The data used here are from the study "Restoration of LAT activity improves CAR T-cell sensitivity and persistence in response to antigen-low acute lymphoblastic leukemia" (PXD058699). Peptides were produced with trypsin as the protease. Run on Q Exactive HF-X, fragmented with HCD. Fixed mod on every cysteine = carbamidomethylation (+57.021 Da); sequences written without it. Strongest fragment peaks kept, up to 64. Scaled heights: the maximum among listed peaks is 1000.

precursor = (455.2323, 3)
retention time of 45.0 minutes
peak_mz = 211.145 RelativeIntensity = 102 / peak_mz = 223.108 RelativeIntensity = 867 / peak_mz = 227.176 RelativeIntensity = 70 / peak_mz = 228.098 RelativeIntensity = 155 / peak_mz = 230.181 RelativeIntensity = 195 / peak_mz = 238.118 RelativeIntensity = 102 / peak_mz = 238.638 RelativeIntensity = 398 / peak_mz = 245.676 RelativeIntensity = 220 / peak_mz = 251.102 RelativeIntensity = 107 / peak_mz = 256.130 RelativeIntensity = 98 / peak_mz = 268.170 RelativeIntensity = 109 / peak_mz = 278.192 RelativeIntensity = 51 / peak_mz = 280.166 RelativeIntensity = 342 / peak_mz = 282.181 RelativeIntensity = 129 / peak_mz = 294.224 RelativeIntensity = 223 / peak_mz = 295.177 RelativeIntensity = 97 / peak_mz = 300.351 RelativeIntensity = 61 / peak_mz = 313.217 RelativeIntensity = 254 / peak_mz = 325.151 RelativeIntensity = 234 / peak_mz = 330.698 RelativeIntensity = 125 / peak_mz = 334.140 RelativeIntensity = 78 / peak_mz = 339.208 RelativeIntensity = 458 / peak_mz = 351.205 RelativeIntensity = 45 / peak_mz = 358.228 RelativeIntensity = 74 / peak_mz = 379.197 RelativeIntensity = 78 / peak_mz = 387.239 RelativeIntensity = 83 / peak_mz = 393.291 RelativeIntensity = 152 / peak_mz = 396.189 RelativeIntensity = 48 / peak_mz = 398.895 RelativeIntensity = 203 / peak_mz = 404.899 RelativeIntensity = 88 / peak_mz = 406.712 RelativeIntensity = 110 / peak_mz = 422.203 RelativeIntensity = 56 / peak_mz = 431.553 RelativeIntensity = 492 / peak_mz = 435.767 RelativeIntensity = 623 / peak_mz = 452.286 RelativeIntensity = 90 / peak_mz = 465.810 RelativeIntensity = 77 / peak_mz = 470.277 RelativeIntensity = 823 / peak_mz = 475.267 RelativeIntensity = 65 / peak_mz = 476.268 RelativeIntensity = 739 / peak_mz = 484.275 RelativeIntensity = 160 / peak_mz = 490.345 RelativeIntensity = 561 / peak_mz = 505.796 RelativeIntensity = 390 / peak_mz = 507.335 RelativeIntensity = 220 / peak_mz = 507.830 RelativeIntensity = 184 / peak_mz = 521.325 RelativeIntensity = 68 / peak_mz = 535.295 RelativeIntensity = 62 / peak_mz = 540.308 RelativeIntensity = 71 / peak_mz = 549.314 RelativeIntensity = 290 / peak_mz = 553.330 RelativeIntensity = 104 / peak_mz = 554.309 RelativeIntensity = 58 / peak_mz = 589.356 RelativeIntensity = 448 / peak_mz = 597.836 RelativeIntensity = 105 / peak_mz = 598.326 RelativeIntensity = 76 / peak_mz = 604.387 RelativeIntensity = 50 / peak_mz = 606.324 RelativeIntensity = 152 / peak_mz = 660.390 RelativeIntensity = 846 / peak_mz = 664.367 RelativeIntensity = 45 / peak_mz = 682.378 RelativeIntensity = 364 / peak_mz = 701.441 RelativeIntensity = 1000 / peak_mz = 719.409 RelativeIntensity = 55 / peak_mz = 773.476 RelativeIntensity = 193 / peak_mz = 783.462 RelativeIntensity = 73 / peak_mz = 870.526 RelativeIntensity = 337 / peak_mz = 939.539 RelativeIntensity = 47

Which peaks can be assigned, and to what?
y2: 268.170
y3: 339.208
y4: 476.268
y4++: 238.638
y5: 589.356
y5++: 295.177
y6: 660.390
y6++: 330.698
y7: 773.476
y7++: 387.239
y8: 870.526
y8++: 435.767
y12+++: 431.553
b3: 256.130
y9-H3PO4++: 470.277
y10-H3PO4++: 505.796
y11-H3PO4++: 549.314
y12-H3PO4++: 597.836
b3-H2O: 238.118
b5-H3PO4: 396.189
b7-H3PO4: 606.324
internal-PL: 211.145
internal-PLA: 282.181

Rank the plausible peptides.
APSAS[+79.9663]PLALHASR[+6.0201]
Estimated confidence: 0.99
Other possibilities: none